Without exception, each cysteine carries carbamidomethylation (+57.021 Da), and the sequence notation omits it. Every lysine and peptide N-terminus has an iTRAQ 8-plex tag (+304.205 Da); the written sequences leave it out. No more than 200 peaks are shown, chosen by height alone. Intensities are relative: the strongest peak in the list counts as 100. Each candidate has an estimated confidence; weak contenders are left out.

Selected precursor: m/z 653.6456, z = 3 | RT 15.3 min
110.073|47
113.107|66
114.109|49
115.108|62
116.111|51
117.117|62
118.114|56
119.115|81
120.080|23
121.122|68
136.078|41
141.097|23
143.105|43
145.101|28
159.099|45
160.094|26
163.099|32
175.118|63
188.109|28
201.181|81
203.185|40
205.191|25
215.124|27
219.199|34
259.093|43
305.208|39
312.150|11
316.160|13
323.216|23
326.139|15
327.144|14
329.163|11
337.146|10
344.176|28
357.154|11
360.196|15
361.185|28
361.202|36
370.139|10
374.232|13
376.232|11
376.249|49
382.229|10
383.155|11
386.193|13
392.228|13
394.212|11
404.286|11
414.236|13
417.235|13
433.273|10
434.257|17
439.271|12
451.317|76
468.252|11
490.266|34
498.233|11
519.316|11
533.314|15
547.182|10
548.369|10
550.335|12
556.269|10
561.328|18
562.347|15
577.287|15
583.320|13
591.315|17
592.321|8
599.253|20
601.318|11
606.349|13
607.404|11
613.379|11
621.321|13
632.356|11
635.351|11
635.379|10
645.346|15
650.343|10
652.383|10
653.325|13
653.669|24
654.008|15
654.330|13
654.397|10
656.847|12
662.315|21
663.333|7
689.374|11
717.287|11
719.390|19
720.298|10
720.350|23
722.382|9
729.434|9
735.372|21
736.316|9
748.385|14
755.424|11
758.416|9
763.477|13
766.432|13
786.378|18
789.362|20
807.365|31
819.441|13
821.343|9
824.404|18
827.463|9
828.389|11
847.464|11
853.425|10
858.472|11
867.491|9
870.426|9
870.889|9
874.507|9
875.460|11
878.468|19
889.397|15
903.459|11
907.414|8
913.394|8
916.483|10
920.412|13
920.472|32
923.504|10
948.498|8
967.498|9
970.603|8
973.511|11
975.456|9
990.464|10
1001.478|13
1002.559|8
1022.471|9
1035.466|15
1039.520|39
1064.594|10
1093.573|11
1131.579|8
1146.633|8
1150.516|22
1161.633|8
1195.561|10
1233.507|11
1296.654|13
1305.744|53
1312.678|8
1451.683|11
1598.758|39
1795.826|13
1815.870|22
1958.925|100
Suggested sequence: ANYRDDLSTEEWR
Confidence: 99%
Mods: only the fixed ones
Mass error: -14.6 ppm
Neutral mass: 1957.915 Da
Residues whose order the peaks leave open: N2-R4, S8-E10
Marked peaks: tag reporter = 113.107, tag reporter = 114.109, tag reporter = 115.108, tag reporter = 116.111, tag reporter = 117.117, tag reporter = 118.114, tag reporter = 119.115, tag reporter = 121.122, imm. Y = 136.078, y1 = 175.118, y2-NH3 = 344.176, y2 = 361.202, b1 = 376.249, b3-H2O = 635.351, b9-NH3++ = 662.315, b10++ = 735.372, y6-H2O = 789.362, y6 = 807.365, b6-NH3 = 1022.471, y8 = 1035.466, b6 = 1039.520, y9 = 1150.516, b10-H2O = 1451.683, b11 = 1598.758

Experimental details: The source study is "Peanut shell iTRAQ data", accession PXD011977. Species of origin: Arachis hypogaea. The sample: run type: fraction series; material: shell; extract: high-pH reversed-phase peptide fraction; itraq channels: mixed treatment conditions. Proteolysis: trypsin. The mass spectrometer was TripleTOF 5600.